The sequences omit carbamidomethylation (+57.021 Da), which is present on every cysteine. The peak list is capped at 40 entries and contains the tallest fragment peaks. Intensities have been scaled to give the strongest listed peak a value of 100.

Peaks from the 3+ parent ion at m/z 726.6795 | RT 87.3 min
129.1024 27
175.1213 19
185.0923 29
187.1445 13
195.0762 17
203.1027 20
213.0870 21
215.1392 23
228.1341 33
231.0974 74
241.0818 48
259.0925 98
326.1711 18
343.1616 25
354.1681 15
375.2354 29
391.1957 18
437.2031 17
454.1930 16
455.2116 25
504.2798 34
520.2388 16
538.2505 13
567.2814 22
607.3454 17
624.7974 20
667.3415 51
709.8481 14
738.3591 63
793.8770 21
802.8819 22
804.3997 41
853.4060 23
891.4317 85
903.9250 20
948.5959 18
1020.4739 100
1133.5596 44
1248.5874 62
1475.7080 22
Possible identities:
1. EEITTEGGLDIESHYESIR (99%)
Elemental formula: C92H144N24O37
Explained intensity: 85%
Bond coverage: 15 of 18
Labelled peaks: 175.1213: y1, 185.0923: int. TT-H2O, 187.1445: int. IT-CO, 203.1027: int. TT, 215.1392: int. IT, 228.1341: int. GGL, 231.0974: a2, 241.0818: b2-H2O, 259.0925: b2, 343.1616: int. GGLD, 354.1681: b3-H2O, 375.2354: y3, 455.2116: b4-H2O, 504.2798: y4, 567.2814: y9(2+), 624.7974: y10(2+), 667.3415: y5, 709.8481: y12(2+), 738.3591: y13(2+), 793.8770: y14-H2O(2+), 802.8819: y14(2+), 804.3997: y6, 853.4060: y15(2+), 891.4317: y7, 903.9250: y16(2+), 1020.4739: y8, 1133.5596: y9, 1248.5874: y10, 1475.7080: y13

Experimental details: Source organism: Helicobacter cinaedi CCUG 18818 = ATCC BAA-847. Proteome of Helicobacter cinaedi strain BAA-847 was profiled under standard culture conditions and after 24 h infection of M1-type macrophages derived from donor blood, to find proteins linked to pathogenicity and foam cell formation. Experimental condition: strain: ATCC BAA-847. Digested with trypsin. Note that the instrument was Q Exactive HF.